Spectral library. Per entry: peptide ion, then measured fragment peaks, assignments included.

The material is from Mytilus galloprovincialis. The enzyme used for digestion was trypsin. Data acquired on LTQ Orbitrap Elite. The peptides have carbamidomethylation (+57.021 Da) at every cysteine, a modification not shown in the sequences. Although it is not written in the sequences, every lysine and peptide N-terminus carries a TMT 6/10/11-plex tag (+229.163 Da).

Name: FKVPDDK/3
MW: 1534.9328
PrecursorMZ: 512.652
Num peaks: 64
110.071 7
112.147 4
230.170 53 intact tag
236.036 4
253.241 65
255.260 69
256.043 3
257.255 73
259.274 100
327.908 4
329.828 3
330.269 4
331.252 3
376.275 18 y1
377.238 11 b1
386.260 4
395.189 4
396.012 3
462.366 4
491.303 16 y2
493.625 4
502.243 4
508.197 4
526.297 4
528.011 4
535.138 4
549.378 4
562.044 4
568.502 4
577.369 8
578.370 12
579.479 4
580.378 3
606.326 7 y3
614.316 4
622.581 4
651.508 4
675.435 7
676.435 11
679.441 4
703.380 54 y4
712.900 4
802.446 8 y5
868.292 5
870.375 4
906.297 5
922.278 4
923.574 5
1003.536 5
1043.798 5
1142.137 5
1174.570 6
1179.376 5
1201.948 6
1221.693 17
1223.685 7
1224.692 12
1255.882 5
1268.144 7
1416.566 6
1452.473 6
1491.985 6
1500.559 6
1545.177 6
Probability: 99%

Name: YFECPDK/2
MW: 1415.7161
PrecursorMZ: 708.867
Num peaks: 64
110.071 7
120.081 3 imm(F)
133.043 4 imm(C(cam))
136.076 9 imm(Y)
173.150 4
175.119 6
186.153 3
230.170 79 intact tag
245.124 2
246.145 3
248.181 2
253.242 75
257.255 86
259.262 7
259.274 100
262.151 24
270.108 3
315.176 2
315.259 10
343.254 12
345.196 2
349.304 4
351.311 5
365.238 9 a1
375.312 7
376.275 23 y1
393.233 12 b1
444.302 4
456.171 3
473.328 2
505.236 16
505.316 3
512.306 3 a2
515.339 12
540.302 6 b2
588.355 14 y3
603.399 2
619.362 2
628.422 10
641.349 7 a3
669.345 13 b3
699.460 10
717.314 6
748.384 9 y4
788.348 3
801.381 10 a4
822.434 2
829.371 7 b4
877.427 3 y5
901.428 4
911.532 3
926.458 3
972.465 2
1024.492 10 y6
1041.447 4 b6
1059.460 3
1073.518 10
1186.593 2
1187.557 4
1241.582 2
1257.660 2
1258.635 8
1259.608 21
1261.600 8
Probability: 95%

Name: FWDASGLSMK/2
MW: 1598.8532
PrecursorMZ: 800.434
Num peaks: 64
110.071 5
120.081 6 imm(F)
175.119 5
185.258 3
188.160 7
230.170 77 intact tag
253.242 80
257.255 97
259.262 9
259.274 100
349.244 16 a1
376.275 20 y1
377.238 24 b1
485.419 3
507.317 9 y2
535.324 3 a2
563.322 6 b2
565.520 4
594.349 23 y3
606.359 4
668.608 3
674.571 4
678.344 42 b3
685.866 3
707.435 3 y4
746.663 3
749.381 8 b4
755.522 4
758.881 4
764.454 14 y5
828.058 3
847.382 4
848.747 3
851.489 8 y6
864.776 4
875.417 3 b6-H2O
893.431 21 b6
896.434 4
922.517 15 y7
971.887 4
978.523 9 a7
994.992 4
1006.517 10 b7
1020.826 4
1037.548 12 y8
1042.445 4
1093.548 12 b8
1197.620 4
1213.980 4
1218.046 4
1223.626 19 y9
1237.300 4
1237.438 6
1271.407 5
1273.956 4
1278.266 4
1287.155 5
1305.907 5
1411.475 4
1428.705 5
1434.707 6
1441.712 12
1442.739 39
1445.726 10
Probability: 99%

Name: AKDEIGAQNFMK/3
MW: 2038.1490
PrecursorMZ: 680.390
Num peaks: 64
101.071 4 imm(Q)
110.071 4
120.081 21 imm(F)
136.076 28
175.157 3
188.160 6
193.097 3
229.167 3
230.170 57 intact tag
251.248 79
257.255 96
259.263 7
259.274 100
289.208 6
301.208 4 b1
317.202 9
330.271 4
351.312 4
376.276 35 y1
475.346 5
504.335 5
507.317 11 y2
529.283 8
576.392 6
586.351 4
617.422 4
633.413 25
654.384 10 y3
730.504 3
743.408 4
744.446 5
747.365 8
761.474 6
768.429 11 y4
773.490 5 b3
787.364 4
804.390 5
828.500 4
831.552 8
856.503 8
896.486 7 y5
902.530 7 b4
939.455 15
946.578 4
967.450 13
1024.540 7 y7
1043.625 17
1072.638 6 b6
1086.524 21
1130.665 3
1136.547 3
1201.705 9
1202.701 33
1205.704 12
1249.578 7
1359.828 5
1391.143 4
1653.862 3
1694.901 3
1722.892 4
1723.872 4
1867.182 3
1901.056 3
1987.467 3
Probability: 99%

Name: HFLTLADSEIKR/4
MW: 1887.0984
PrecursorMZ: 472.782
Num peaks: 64
102.055 3 imm(E)
110.071 6 imm(H)
116.071 6
120.081 79 imm(F)
136.075 3
173.150 4
175.119 16 y1
176.159 4
187.071 3 AD internal
187.144 20 LT-CO internal
197.128 4 LT-H2O internal
215.139 8 LT internal
217.082 3 SE internal
230.170 62 intact tag
233.164 2
253.242 37
255.247 3
257.255 39
261.269 43
274.103 2 ADS internal
287.192 2
300.154 3 LAD internal
330.270 4
339.234 21 a1
343.254 5
367.229 100 b1
376.276 15
386.259 3
470.309 3
486.303 12 a2
514.298 70 b2
515.351 11 y2-NH3
627.382 12 b3
628.432 3 y3-NH3
633.397 3
687.422 3 SEIK internal
701.432 3
704.409 5
707.414 2
710.417 3 b4-H2O
728.429 8 b4
787.560 3
844.504 3 y5-NH3
861.531 10 y5
889.472 2
890.472 10
893.475 6
959.533 5 y6-NH3
961.529 3
1003.552 4
1004.559 5
1006.567 9
1030.570 7 y7-NH3
1047.594 15 y7
1088.594 2
1104.605 7
1106.606 11
1261.728 8 y9
1373.586 2
1381.244 2
1454.160 3
1471.780 3
1476.168 3
1529.991 3
Probability: 99%

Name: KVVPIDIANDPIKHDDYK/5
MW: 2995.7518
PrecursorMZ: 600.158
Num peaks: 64
110.071 46 imm(H)
120.080 8
136.076 24 imm(Y)
146.733 6
158.092 6
170.991 6
175.119 12
183.149 22
196.060 6
201.123 10
202.718 8
230.170 90 intact tag
248.180 15
251.247 83
257.255 100
259.261 7
259.274 95
265.149 6
313.245 9
326.171 46 PID internal
345.197 9
376.276 25 y1
386.260 10
393.286 14 b3++
453.346 6
486.956 8
499.079 7
522.164 6
524.319 8
539.339 48 y2
556.368 6
568.403 21 PIK internal
572.302 6
574.666 6
587.428 9 b1
612.410 13 b7++
654.367 34 y3
661.404 19
676.127 7
686.496 12 b2
725.378 10 KHDD internal
769.394 48 y4
771.208 7
782.706 7
785.562 19 b3
798.467 17
906.449 47 y5
935.517 13 y12-NH3++
953.599 8
1010.742 7
1045.593 14
1061.331 7
1106.585 17
1109.054 8
1110.723 54 b6
1149.607 8
1259.531 8
1281.895 8
1316.720 16
1317.714 32
1545.098 10
1690.589 11
1754.468 10
1887.427 12
Probability: 99%